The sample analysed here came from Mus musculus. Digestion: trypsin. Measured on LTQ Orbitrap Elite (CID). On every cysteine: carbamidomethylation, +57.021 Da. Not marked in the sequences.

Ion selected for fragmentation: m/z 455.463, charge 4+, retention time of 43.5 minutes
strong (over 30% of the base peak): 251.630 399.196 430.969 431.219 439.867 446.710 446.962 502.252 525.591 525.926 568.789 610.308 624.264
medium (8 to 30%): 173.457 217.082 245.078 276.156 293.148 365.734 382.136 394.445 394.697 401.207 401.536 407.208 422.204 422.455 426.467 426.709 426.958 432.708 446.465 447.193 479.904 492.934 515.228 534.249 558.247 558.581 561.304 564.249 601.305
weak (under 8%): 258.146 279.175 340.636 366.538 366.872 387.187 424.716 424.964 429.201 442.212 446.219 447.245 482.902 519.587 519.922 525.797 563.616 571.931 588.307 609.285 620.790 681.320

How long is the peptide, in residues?
Number of residues: 14.

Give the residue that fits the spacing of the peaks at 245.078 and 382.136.
The interval measures 137.058 and matches histidine (H), residue mass 137.059.

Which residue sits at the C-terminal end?
Residue: lysine (K).

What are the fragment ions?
[(276.156, "y2 +EK"), (502.252, "y4 +PE"), (251.630, "y4^2+"), (399.196, "y9^3+"), (442.212, "y10^3+ +E"), (479.904, "y11^3+ +L"), (525.591, "y12^3+ +H"), (394.445, "y12^4+"), (426.709, "y13^4+ +E"), (245.078, "b2 +DE"), (382.136, "b3 +H"), (624.264, "b5 +LE"), (568.789, "b9^2+"), (439.867, "b10^3+ +T[+79.9663]"), (515.228, "b12^3+ +PE"), (558.247, "b13^3+ +E"), (258.146, "y2-H2O"), (387.187, "y3-H2O"), (293.148, "y5-H3PO4^2+"), (610.308, "b10-H3PO4^2+"), (217.082, "a2"), (430.969, "p-H3PO4^4+"), (394.697, "y12^4+ isotope"), (426.958, "y13^4+ isotope"), (431.219, "p-H3PO4^4+ isotope"), (525.926, "y12^3+ isotope"), (558.581, "b13^3+ isotope")]

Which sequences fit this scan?
DEHLELRDKT[+79.9663]PEEK, probable, 95%